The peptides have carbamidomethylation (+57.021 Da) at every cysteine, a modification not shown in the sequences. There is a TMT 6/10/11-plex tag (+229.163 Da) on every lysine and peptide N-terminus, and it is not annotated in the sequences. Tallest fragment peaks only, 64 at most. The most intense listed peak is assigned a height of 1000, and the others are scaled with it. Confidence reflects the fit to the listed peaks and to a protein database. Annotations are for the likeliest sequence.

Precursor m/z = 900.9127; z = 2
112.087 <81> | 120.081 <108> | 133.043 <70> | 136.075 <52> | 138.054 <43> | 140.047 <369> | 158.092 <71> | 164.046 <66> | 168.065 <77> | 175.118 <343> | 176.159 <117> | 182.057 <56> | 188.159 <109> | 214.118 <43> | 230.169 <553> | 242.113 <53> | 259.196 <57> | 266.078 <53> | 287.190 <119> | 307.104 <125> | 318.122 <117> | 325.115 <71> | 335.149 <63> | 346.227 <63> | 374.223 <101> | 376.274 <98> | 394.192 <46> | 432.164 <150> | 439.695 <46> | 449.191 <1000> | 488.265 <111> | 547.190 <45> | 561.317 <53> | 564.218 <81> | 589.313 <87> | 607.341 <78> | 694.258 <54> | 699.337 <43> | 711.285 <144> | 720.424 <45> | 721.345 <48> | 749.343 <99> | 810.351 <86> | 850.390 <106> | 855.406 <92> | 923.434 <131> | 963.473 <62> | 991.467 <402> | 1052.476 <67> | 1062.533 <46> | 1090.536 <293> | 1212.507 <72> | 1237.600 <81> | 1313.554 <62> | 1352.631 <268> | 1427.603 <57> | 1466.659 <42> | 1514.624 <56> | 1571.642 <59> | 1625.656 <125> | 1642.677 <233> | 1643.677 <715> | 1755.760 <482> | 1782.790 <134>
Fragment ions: 112.087 -> R-NH3 immonium; 120.081 -> F immonium; 133.043 -> C(cam) immonium; 158.092 -> y1-NH3+; 175.118 -> y1+; 230.169 -> cleaved tag; 259.196 -> a1+; 287.190 -> b1+; 318.122 -> y2-NH3+; 335.149 -> y2+; 346.227 -> a2+; 374.223 -> b2+; 432.164 -> y3-NH3+; 449.191 -> y3+; 488.265 -> b3+; 547.190 -> y4-NH3+; 561.317 -> a4+; 564.218 -> y4+; 589.313 -> b4+; 694.258 -> y5-NH3+; 711.285 -> y5+; 721.345 -> a5+; 749.343 -> b5+; 810.351 -> y6+; 923.434 -> y7+; 963.473 -> a7+; 991.467 -> b7+; 1052.476 -> y8+; 1090.536 -> b8+; 1212.507 -> y9+; 1237.600 -> b9+; 1313.554 -> y10+; 1352.631 -> b10+; 1427.603 -> y11+; 1466.659 -> b11+; 1514.624 -> y12+
Ranked matches: {"GSNTCELVFDNCR": 0.99}
Chemical formula: C70[13C]4H118N21[15N]O26S2
Calculated monoisotopic mass: 1799.8134 Da
Error: -1.4 ppm
Intensity explained: 60%
Bond coverage: 12 of 12
Organism: Nematostella vectensis
Measured neutral mass: 1799.811 Da

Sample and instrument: In terms of species, the sample is from Nematostella vectensis. Proteolysis was carried out with trypsin. The instrument in this experiment was Q Exactive.